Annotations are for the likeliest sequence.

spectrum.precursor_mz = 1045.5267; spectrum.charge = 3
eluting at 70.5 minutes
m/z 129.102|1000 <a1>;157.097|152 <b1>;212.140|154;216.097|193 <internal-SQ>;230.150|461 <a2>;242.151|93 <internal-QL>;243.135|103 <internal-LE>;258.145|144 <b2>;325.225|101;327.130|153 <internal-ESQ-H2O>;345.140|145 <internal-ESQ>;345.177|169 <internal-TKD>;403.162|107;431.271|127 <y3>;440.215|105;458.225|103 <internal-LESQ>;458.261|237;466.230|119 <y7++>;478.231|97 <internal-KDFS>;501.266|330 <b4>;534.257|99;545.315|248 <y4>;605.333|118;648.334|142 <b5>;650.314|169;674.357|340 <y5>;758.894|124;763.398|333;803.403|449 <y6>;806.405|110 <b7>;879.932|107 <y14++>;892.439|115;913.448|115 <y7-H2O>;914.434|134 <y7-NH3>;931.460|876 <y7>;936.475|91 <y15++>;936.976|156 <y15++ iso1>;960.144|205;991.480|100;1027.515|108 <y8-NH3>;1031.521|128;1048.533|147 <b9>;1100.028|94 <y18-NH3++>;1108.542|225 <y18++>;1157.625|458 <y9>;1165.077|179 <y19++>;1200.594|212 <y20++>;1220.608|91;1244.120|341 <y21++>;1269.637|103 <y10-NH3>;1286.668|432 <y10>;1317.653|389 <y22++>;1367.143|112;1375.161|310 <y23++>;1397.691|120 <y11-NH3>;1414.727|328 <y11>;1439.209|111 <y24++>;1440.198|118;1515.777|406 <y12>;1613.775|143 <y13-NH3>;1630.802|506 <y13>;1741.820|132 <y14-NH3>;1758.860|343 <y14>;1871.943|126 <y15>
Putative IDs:
#1 [Carbamyl]-LTKDFSALESQLQDTQELLQEENRQK, 0.99
PTMs: carbamylation on the N-terminus
Precursor error: +1.8 ppm
From protein: Myosin-9 (MYH9, P35579)
Protein positions: 1299-1324
Protein's organism: Homo sapiens
Precursor neutral mass: 3133.558 Da

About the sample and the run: Material from Homo sapiens was analysed. Sample conditions: clinical group: histologically normal; time: fetal; material: testis; extract: basic reversed-phase peptide fractionation; method: basic reversed-phase fractionation, LTQ Orbitrap Elite; fraction: 05. Peptides were produced with trypsin as the protease. Fragmentation method: HCD.